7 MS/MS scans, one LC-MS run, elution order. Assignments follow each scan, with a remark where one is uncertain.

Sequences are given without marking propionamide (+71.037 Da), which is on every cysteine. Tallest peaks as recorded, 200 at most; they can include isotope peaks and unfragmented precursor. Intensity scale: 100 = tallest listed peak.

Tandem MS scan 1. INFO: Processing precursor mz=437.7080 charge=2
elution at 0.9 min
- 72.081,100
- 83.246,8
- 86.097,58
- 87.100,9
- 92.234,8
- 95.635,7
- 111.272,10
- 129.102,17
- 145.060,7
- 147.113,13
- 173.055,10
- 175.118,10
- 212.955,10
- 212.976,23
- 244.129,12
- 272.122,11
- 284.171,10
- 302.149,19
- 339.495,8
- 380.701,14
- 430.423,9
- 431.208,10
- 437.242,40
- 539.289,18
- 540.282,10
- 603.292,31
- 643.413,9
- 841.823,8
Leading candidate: DGVTAM[+15.9949]HK (confident)
Calculated mass: 873.4015 Da; Matched intensity: 52%; Cleavages seen: 5 of 7; Observed mass: 873.401 Da; Residues whose order the peaks leave open: D1-G2, T4-A5
Marked peaks:
72.081 imm(V)
129.102 y1-18
145.060 a2
147.113 y1
173.055 b2
244.129 a3
272.122 b3
284.171 y2
302.149 y5(2+)
431.208 y3
539.289 y5-64
603.292 y5

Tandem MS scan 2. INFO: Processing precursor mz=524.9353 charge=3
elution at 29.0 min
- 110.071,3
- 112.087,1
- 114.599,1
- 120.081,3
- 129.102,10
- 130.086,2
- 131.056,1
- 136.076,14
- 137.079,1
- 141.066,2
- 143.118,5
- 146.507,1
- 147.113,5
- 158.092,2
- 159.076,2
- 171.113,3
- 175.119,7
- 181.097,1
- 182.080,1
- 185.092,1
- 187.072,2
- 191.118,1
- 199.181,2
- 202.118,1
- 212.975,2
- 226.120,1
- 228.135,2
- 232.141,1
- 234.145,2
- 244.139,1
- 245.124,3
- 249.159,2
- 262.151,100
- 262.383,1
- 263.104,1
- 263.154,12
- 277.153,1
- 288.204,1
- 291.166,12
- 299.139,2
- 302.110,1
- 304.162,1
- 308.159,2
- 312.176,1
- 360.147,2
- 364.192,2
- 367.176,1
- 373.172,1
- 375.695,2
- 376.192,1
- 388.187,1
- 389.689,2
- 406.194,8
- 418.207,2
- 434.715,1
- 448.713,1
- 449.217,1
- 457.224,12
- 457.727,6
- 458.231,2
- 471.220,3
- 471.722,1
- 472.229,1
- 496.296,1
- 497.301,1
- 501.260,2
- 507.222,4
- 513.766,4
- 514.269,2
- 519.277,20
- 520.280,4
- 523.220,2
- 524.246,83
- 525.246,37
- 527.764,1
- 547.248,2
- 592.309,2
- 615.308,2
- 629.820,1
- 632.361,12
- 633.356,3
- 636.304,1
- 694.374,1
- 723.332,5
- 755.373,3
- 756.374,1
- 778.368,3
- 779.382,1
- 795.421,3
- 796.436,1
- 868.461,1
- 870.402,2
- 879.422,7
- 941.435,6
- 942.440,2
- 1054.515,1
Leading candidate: YPVVMSTYLGVMGR (leaning); or GERLNQDQLDAVSK (doubtful)
More than one sequence is compatible with the scan.
Observed mass: 1571.784 Da
Marked peaks, taking the likeliest candidate:
112.087 imm(R-17)
136.076 imm(Y)
137.079 imm(Y) 13C
158.092 y1-17
175.119 y1
232.141 y2
514.269 internal PVVMS
519.277 y5
520.280 y5 13C
632.361 y6
778.368 b7
795.421 y7
879.422 y8-17
941.435 b8
942.440 b8 13C
1054.515 b9
Looks chimeric with: AVGVSIDCSK (2+, m/z 525.27): y1 147.113, b2 171.113, b3 228.135, y2 234.145, y4 523.220, y5 636.304, y6 723.332

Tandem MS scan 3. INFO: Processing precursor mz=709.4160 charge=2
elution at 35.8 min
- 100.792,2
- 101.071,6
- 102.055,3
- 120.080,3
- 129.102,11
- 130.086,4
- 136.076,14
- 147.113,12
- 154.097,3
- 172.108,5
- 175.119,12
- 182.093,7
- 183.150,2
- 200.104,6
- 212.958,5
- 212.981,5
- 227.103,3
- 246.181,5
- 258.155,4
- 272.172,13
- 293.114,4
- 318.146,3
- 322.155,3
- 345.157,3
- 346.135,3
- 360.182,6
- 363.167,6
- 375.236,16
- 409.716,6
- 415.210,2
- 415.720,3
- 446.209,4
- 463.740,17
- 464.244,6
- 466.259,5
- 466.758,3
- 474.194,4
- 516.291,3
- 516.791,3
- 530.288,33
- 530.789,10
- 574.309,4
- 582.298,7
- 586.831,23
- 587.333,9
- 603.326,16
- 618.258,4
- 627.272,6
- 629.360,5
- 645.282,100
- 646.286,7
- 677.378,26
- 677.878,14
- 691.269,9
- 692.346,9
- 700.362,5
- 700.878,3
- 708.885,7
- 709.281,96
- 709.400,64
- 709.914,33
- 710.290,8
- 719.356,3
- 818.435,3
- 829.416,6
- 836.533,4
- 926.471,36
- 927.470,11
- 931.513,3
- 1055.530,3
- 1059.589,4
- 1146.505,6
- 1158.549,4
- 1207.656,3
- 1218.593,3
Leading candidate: RNVPDHVLQLVK (confident)
Calculated mass: 1416.8201 Da; Matched intensity: 18%; Cleavages seen: 7 of 11; From protein: Dipeptidase 1 (DPEP1, Q3SZM7); Observed mass: 1416.817 Da; Residues whose order the peaks leave open: R1-D5
Marked peaks:
101.071 imm(Q)
129.102 y1-18
130.086 y1-17
147.113 y1
246.181 y2
360.182 b6(2+)
409.716 b7(2+)
466.259 b8(2+)
466.758 b8(2+) 13C
530.288 b9(2+)
530.789 b9(2+) 13C
582.298 b5
586.831 b10(2+)
587.333 b10(2+) 13C
719.356 b6
836.533 y7
931.513 b8

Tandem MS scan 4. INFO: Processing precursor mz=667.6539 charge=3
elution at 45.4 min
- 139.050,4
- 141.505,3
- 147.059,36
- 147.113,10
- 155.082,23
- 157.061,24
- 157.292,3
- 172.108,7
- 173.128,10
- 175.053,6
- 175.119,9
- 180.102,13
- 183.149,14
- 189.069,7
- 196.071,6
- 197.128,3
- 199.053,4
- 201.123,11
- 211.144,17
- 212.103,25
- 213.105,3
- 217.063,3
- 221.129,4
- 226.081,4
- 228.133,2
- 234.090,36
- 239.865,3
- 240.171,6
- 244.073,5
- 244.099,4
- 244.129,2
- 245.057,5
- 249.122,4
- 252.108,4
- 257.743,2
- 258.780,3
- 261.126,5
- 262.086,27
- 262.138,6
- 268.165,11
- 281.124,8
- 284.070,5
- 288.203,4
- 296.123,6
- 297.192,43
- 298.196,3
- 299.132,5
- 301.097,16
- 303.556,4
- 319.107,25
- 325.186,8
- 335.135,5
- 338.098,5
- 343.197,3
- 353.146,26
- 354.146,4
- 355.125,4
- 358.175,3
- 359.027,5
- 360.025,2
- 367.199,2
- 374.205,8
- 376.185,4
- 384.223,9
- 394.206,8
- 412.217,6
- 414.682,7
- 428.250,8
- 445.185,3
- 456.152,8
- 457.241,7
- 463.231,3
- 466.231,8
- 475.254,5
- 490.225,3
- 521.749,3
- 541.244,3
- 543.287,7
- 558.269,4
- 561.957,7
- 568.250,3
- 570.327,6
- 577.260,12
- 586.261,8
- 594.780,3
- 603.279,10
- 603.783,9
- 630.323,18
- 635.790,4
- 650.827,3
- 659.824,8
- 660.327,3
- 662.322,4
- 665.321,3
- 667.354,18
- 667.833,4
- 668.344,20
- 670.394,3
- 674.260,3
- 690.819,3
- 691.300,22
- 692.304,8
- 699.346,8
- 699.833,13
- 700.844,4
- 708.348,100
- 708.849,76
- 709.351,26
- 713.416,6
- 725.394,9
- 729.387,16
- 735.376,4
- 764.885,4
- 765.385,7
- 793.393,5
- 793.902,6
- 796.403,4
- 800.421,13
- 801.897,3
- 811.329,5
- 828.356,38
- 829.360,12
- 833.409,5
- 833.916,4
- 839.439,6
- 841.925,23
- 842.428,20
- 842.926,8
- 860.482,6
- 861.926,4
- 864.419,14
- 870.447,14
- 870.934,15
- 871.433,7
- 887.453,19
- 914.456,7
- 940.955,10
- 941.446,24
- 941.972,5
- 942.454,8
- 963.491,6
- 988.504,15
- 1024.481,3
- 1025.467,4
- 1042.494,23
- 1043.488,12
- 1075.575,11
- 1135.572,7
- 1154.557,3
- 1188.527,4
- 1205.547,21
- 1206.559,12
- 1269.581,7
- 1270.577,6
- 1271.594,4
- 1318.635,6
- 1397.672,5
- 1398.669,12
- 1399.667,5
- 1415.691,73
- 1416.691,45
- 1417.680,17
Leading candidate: CSGPGLPLYTLHNSNNDK (confident)
Calculated mass: 1999.9422 Da; Matched intensity: 61%; Cleavages seen: 16 of 17; From protein: Dipeptidyl peptidase 4 (DPP4, P81425); Observed mass: 1999.940 Da; Residues whose order the peaks leave open: C1-S2
Marked peaks:
147.059 a1
147.113 y1
155.082 internal GP
183.149 internal LP-28
211.144 internal LP
212.103 internal GPG
213.105 internal GPG 13C
234.090 a2
244.073 b2-18
244.129 y2-18
252.108 internal HN
262.086 b2
262.138 y2
268.165 internal PGL
299.132 internal SGPG
301.097 b3-18
319.107 b3
325.186 internal GPGL
358.175 y3-18
374.205 internal PLY
376.185 y3
414.682 y7(2+)
475.254 internal PLYT
490.225 y4
521.749 y9(2+)
558.269 a6
568.250 b6-18
577.260 y5
586.261 b6
603.279 y10(2+)
603.783 y10(2+) 13C
650.827 y11-18(2+)
659.824 y11(2+)
660.327 y11(2+) 13C
691.300 y6
692.304 y6 13C
699.346 y12-18(2+)
699.833 y12-17(2+)
708.348 y12(2+)
708.849 y12(2+) 13C
709.351 y12(2+) 13C2
725.394 internal PLYTLH
764.885 y13(2+)
765.385 y13(2+) 13C
793.393 y14(2+)
793.902 y14(2+) 13C
796.403 b8
811.329 y7-17
828.356 y7
829.360 y7 13C
833.409 y15-17(2+)
833.916 y15-17(2+) 13C
841.925 y15(2+)
842.428 y15(2+) 13C
842.926 y15(2+) 13C2
861.926 y16-17(2+)
870.447 y16(2+)
941.446 y8
942.454 y8 13C
1024.481 y9-18
1025.467 y9-17
1042.494 y9
1188.527 y10-17
1205.547 y10
1206.559 y10 13C
1318.635 y11
1397.672 y12-18
1398.669 y12-17
1399.667 y12-17 13C
1415.691 y12
1416.691 y12 13C
Looks chimeric with: SIFTSAVSPAAER (2+, m/z 668.35): y1 175.119, b2 201.123, y5 543.287, y6 630.323, y7 729.387, y8 800.421, y9 887.453, y10 988.504, y11 1135.572

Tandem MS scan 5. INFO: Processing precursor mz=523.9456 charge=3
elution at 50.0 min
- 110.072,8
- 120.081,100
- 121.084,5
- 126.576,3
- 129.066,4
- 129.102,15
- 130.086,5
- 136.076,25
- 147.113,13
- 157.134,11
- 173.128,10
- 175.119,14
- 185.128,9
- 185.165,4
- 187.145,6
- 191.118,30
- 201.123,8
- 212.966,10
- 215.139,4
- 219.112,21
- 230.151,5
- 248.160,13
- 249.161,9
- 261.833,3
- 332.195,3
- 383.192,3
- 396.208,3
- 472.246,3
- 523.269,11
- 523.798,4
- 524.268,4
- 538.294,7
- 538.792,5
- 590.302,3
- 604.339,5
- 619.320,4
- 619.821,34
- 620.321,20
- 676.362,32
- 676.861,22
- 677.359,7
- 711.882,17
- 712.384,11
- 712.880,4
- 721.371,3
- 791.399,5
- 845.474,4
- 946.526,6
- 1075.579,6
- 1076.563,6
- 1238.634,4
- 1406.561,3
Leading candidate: FAIYETVRDQVTK (confident)
Calculated mass: 1568.8199 Da; Matched intensity: 78%; Cleavages seen: 8 of 12; From protein: Mitochondrial dicarboxylate carrier (SLC25A10, A0AAA9TQD3); Observed mass: 1568.815 Da; Residues whose order the peaks leave open: V7-V11
Marked peaks:
120.081 imm(F)
121.084 imm(F) 13C
129.102 y1-18
130.086 y1-17
136.076 imm(Y)
147.113 y1
157.134 internal AI-28
173.128 internal TV-28
185.128 internal AI
191.118 a2
201.123 internal TV
219.112 b2
230.151 y2-18
248.160 y2
332.195 b3
538.294 y9(2+)
538.792 y9(2+) 13C
619.821 y10(2+)
620.321 y10(2+) 13C
676.362 y11(2+)
676.861 y11(2+) 13C
677.359 y11(2+) 13C2
711.882 y12(2+)
712.384 y12(2+) 13C
712.880 y12(2+) 13C2
845.474 y7
946.526 y8
1075.579 y9
1238.634 y10

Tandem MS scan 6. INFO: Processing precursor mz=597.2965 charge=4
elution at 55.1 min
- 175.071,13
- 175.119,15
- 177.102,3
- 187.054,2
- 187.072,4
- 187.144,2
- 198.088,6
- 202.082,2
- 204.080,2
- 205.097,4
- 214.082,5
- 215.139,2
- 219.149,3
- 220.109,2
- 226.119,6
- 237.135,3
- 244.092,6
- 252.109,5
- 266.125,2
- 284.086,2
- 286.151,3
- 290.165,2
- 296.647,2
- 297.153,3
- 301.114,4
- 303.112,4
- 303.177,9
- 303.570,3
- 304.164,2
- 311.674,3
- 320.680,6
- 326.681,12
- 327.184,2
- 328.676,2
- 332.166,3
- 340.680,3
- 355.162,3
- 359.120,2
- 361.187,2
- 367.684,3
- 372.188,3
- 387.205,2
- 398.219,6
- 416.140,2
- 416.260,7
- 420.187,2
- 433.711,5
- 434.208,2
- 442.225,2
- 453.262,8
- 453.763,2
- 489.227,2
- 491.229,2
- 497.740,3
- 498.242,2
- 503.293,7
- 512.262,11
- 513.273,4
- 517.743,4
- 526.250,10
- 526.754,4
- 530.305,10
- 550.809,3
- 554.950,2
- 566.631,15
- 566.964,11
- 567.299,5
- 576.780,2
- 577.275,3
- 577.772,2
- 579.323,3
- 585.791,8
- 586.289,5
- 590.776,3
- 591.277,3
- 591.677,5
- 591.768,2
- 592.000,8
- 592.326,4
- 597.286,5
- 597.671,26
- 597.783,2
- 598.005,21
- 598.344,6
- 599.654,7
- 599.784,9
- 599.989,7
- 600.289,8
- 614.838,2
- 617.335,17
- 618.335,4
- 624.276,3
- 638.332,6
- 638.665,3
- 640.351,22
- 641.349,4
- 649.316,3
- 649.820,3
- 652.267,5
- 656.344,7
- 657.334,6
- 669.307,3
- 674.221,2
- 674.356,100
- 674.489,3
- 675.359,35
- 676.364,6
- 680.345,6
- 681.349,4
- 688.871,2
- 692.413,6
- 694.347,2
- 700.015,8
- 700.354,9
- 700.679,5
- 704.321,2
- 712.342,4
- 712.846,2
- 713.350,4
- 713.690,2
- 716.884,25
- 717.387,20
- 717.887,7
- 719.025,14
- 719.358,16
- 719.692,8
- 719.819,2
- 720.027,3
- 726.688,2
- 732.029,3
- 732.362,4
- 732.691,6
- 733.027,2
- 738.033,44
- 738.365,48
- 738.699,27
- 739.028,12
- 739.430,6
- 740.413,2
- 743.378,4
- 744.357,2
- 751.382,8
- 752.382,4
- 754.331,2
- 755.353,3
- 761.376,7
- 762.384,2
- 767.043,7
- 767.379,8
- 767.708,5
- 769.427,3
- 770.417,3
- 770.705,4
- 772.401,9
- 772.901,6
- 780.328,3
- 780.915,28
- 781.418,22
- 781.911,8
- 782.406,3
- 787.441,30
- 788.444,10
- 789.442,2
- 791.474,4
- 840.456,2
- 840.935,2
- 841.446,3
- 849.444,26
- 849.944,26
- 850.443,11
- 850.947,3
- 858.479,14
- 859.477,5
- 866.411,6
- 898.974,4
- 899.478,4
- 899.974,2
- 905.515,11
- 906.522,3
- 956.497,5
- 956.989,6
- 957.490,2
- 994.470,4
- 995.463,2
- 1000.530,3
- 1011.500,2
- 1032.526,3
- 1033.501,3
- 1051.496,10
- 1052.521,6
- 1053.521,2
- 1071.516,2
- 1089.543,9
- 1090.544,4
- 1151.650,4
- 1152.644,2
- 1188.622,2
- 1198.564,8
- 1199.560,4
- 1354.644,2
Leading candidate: FLHNPAADQGFVGCALGSNIQR (confident)
Calculated mass: 2385.1648 Da; Matched intensity: 36%; Cleavages seen: 18 of 21; From protein: Methanethiol oxidase (SELENBP1, Q2KJ32); Observed mass: 2385.157 Da; Residues whose order the peaks leave open: F1-H3, P5-A6
Marked peaks:
175.119 y1
177.102 internal GF-28
187.072 internal AD
202.082 internal SN
205.097 internal GF
244.092 internal DQ
252.109 internal HN
286.151 y2-17
296.647 b5-17(2+)
301.114 internal DQG
303.112 internal GCA
303.177 y2
304.164 internal GFV
328.676 y6-18(2+)
332.166 b6-17(2+)
340.680 b6(2+)
355.162 internal PAAD
361.187 internal GFVG
367.684 b7-17(2+)
372.188 internal LGSN
398.219 b3
416.260 y3
433.711 b8(2+)
489.227 b9-17(2+)
497.740 b9(2+)
498.242 b9(2+) 13C
512.262 b4
513.273 y4-17
517.743 b10-17(2+)
526.250 b10(2+)
526.754 b10(2+) 13C
530.305 y4
590.776 b11-18(2+)
591.277 b11-17(2+)
599.784 b11(2+)
600.289 b11(2+) 13C
617.335 y5
618.335 y5 13C
649.316 b12(2+)
649.820 b12(2+) 13C
656.344 y6-18
657.334 y6-17
674.356 y6
675.359 y6 13C
676.364 y6 13C2
680.345 b6
681.349 b6 13C
751.382 b7
752.382 b7 13C
769.427 y7-18
770.417 y7-17
787.441 y7
788.444 y7 13C
789.442 y7 13C2
841.446 y8-17
858.479 y8
859.477 y8 13C
866.411 b8
994.470 b9
1032.526 y9
1051.496 b10
1089.543 y10
1090.544 y10 13C
1188.622 y11
1198.564 b11
1199.560 b11 13C
1354.644 b13

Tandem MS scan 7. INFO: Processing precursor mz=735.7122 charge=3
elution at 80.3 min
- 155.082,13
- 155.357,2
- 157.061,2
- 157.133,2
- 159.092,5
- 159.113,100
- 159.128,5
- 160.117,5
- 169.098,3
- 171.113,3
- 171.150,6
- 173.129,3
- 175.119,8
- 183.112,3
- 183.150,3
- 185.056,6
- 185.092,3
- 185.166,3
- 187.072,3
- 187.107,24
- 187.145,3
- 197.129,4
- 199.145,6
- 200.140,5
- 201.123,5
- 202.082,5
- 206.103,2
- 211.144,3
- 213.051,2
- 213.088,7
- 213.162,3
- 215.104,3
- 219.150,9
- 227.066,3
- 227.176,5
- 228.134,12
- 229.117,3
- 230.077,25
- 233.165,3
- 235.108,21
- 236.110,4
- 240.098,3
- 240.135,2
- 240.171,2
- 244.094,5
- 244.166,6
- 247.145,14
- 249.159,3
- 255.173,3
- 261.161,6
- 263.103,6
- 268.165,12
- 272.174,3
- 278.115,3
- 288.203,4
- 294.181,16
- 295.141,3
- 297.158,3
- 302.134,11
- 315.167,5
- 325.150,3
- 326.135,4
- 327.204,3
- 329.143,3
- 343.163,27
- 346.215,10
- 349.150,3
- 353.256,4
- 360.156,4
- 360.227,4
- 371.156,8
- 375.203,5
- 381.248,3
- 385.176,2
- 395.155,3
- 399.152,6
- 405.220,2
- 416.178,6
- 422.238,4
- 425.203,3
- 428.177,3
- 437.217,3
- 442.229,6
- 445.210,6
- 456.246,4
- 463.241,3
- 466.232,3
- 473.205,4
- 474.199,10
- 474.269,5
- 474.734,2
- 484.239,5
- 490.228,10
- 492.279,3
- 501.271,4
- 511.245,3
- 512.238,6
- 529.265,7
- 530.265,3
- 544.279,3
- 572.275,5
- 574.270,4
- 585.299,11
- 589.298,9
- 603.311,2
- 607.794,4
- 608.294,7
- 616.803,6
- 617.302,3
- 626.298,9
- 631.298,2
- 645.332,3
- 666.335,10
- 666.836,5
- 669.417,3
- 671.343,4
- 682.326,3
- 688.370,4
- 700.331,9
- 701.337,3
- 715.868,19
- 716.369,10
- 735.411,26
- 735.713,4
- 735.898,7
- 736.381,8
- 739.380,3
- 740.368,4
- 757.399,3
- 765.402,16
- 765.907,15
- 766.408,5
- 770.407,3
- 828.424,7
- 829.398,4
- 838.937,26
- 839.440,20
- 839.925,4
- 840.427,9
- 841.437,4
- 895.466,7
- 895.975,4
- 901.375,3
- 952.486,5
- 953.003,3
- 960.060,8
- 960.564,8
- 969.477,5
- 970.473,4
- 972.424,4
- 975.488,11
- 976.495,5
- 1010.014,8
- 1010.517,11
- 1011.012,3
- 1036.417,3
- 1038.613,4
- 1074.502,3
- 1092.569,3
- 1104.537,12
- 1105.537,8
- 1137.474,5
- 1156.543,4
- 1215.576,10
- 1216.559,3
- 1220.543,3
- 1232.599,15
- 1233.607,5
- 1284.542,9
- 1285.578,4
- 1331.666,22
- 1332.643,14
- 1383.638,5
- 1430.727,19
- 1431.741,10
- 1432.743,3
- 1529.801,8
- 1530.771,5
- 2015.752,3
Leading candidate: SVDNLFVVVQEFKDYQFK (confident)
Calculated mass: 2204.1154 Da; Matched intensity: 59%; Cleavages seen: 15 of 17; From protein: tRNA (guanine(6)-N(2))-methyltransferase THUMP3 (THUMPD3, Q2T9W2); Observed mass: 2204.115 Da; Residues whose order the peaks leave open: S1-V2, F17-K18
Marked peaks:
159.113 a2
160.117 a2 13C
169.098 b2-18
171.150 internal VV-28
187.107 b2
199.145 internal VV
200.140 internal NL-28
202.082 internal DN-28
215.104 internal VD
219.150 internal FV-28
228.134 internal NL
230.077 internal DN
233.165 internal LF-28
247.145 internal FV
261.161 internal LF
294.181 y2
302.134 b3
327.204 internal VVQ
329.143 internal VDN
343.163 internal DNL
346.215 internal FVV
360.227 internal LFV
375.203 internal NLF
399.152 b4-17
405.220 y3-17
416.178 b4
422.238 y3
442.229 internal VDNL
456.246 internal VVQE
474.269 internal NLFV
490.228 internal DNLF
511.245 b5-18
512.238 b5-17
529.265 b5
530.265 b5 13C
585.299 y4
607.794 y9-18(2+)
608.294 y9-17(2+)
616.803 y9(2+)
617.302 y9(2+) 13C
666.335 y10(2+)
666.836 y10(2+) 13C
682.326 y5-18
700.331 y5
701.337 y5 13C
715.868 y11(2+)
716.369 y11(2+) 13C
735.713 precursor(3+)
757.399 b7-18
765.402 y12(2+)
765.907 y12(2+) 13C
766.408 y12(2+) 13C2
828.424 y6
838.937 y13(2+)
839.440 y13(2+) 13C
895.466 y14(2+)
895.975 y14(2+) 13C
952.486 y15(2+)
975.488 y7
976.495 y7 13C
1010.014 y16(2+)
1010.517 y16(2+) 13C
1011.012 y16(2+) 13C2
1104.537 y8
1105.537 y8 13C
1215.576 y9-17
1232.599 y9
1233.607 y9 13C
1331.666 y10
1430.727 y11
1431.741 y11 13C
1432.743 y11 13C2
1529.801 y12

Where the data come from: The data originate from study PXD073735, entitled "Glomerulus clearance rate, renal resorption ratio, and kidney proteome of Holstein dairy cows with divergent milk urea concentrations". Source species: Bos taurus. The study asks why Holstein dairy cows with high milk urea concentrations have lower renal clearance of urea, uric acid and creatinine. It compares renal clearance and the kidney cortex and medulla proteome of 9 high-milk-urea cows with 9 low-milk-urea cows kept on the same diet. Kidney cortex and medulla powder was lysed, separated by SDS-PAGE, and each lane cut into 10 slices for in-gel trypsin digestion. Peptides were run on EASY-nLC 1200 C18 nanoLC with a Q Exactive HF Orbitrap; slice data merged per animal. Experimental condition: strain: German Holstein; material: kidney cortex and medulla; medium: total mixed ration, 15% crude protein. Peptides were produced with trypsin as the protease. The instrument used was Q Exactive HF.